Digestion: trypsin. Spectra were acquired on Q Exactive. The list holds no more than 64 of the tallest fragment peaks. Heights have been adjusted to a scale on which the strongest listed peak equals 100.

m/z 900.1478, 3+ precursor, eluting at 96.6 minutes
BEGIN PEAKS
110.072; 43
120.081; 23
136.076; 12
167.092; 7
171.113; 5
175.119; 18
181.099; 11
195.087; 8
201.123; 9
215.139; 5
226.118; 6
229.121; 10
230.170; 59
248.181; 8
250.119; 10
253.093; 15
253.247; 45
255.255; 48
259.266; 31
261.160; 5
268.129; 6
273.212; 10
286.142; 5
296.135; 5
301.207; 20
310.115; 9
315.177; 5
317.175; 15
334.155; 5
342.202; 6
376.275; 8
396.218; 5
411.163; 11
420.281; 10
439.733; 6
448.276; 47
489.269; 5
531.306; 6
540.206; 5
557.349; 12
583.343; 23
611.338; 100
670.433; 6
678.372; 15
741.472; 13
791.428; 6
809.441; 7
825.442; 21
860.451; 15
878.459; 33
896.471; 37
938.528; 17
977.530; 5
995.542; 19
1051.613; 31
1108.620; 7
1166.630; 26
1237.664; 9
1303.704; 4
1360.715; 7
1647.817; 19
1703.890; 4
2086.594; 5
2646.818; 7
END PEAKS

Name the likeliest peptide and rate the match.
[TMT6plex]-AFYPTSVLETGHDILFFWVAR
How sure: very high

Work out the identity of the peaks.
611.338 = b3, 230.170 = tag ion, 448.276 = b2, 110.072 = imm H, 896.471 = b6, 878.459 = b6-H2O, 1051.613 = y8, 1166.630 = y9, 120.081 = imm F, 583.343 = a3, 825.442 = y6, 301.207 = b1, 995.542 = b7, 1647.817 = b13, 175.119 = y1, 938.528 = y7, 253.093 = internal-HD, 678.372 = y5, 136.076 = imm Y, 411.163 = internal-TGHD, 420.281 = a2, 273.212 = a1, 1237.664 = b9, 310.115 = internal-GHD, 195.087 = internal-GH, 167.092 = internal-GH-CO, 1108.620 = b8, 1360.715 = y11, 809.441 = b5, 531.306 = y4, 342.202 = internal-VLE, 268.129 = internal-PTS-H2O, 791.428 = b5-H2O, 261.160 = internal-LF, 286.142 = internal-PTS, 334.155 = internal-FW, 489.269 = internal-DILF, 977.530 = b7-H2O, 296.135 = internal-TGH, 171.113 = internal-VA, 1703.890 = y14, 1303.704 = y10

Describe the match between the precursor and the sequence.
Using the theoretical m/z of 900.1459, one obtains an error of +2.1 ppm.

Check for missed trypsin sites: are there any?
None were missed.